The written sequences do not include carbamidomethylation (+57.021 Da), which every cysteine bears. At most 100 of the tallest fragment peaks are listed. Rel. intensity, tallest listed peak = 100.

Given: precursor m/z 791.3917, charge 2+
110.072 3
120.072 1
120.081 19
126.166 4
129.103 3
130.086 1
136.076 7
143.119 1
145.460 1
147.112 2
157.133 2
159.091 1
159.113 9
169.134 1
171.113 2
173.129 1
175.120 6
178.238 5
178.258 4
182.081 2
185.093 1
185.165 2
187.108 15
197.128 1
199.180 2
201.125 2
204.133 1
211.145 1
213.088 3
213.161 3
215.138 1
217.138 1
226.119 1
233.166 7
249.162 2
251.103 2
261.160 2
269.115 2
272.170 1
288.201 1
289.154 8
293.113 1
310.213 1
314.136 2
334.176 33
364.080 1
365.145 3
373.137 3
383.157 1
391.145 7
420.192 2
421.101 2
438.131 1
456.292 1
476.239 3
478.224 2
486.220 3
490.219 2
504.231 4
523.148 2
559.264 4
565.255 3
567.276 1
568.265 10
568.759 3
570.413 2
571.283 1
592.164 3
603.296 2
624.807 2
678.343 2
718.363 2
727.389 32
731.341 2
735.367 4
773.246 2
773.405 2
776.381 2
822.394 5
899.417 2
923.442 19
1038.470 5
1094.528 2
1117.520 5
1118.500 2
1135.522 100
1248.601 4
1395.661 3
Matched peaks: 175.120 y1 | 478.224 y4 | 565.255 y5 | 678.343 y6 | 735.367 y7 | 822.394 y8 | 923.442 y9 | 1038.470 y10 | 1135.522 y11 | 568.265 y11^2 | 1248.601 y12 | 624.807 y12^2 | 187.108 b2 | 334.176 b3 | 1117.520 y11-H2O | 1118.500 y11-NH3 | 559.264 y11-H2O^2 | 159.113 a2 | 143.119 internal GL-CO | 171.113 internal GL | 173.129 internal LS-CO | 185.093 internal PD-CO | 201.125 internal LS | 211.145 internal IP | 213.088 internal PD | 233.166 internal FI-CO | 261.160 internal FI | 314.136 internal PDT | 391.145 internal SSSE | 120.081 immonium F
Suggested sequence: SVFIPDTSGLSSSER
Confidence: 0.99
Elemental formula: C67H108N18O26 | Intensity explained: 64% | Bond coverage: 11 of 14 | Protein: cGAS/DncV-like nucleotidyltransferase C-terminal helical domain-containing protein (Moth_0635, Q2RKS6) | Organism: Moorella thermoacetica | Neutral mass: 1580.769 Da

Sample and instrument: The sample material stems from Moorella thermoacetica ATCC 39073. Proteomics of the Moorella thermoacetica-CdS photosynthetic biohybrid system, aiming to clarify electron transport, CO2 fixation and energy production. Sample conditions: strain: ATCC 39073. Digestion enzyme: trypsin. Recorded with HCD fragmentation (instrument: Orbitrap Fusion Lumos).